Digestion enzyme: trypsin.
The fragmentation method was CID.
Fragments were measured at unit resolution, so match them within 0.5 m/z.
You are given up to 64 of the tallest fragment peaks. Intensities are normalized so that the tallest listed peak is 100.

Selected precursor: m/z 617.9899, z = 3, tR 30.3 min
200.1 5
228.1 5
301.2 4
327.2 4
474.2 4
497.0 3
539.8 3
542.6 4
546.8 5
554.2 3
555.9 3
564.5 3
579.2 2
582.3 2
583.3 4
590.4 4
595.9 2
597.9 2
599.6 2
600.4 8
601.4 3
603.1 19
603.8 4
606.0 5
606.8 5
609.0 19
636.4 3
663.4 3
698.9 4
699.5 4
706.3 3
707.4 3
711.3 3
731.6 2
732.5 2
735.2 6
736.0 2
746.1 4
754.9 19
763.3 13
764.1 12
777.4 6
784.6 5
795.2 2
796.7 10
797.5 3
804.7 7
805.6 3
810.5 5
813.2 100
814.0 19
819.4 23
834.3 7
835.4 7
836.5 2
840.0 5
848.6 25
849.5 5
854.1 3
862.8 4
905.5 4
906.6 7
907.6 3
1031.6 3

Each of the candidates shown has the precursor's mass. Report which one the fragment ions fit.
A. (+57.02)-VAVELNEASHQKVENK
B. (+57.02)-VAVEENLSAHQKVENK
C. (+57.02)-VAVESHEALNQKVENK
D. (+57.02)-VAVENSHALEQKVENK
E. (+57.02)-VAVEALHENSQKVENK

Option: E; peptide: (+57.02)-VAVEALHENSQKVENK.

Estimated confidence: highly likely, 85%
Matched peaks: 606.8 y10^2, 663.4 y11^2, 698.9 y12^2, 763.3 y13^2, 813.2 y14^2, 848.6 y15^2, 228.1 b2, 327.2 b3, 777.4 b7, 906.6 b8, 796.7 b14^2, 600.4 y5-17, 200.1 a2, 754.9 y13-17^2 or y13-18^2, 601.4 y5-17 iso1, 907.6 b8 iso1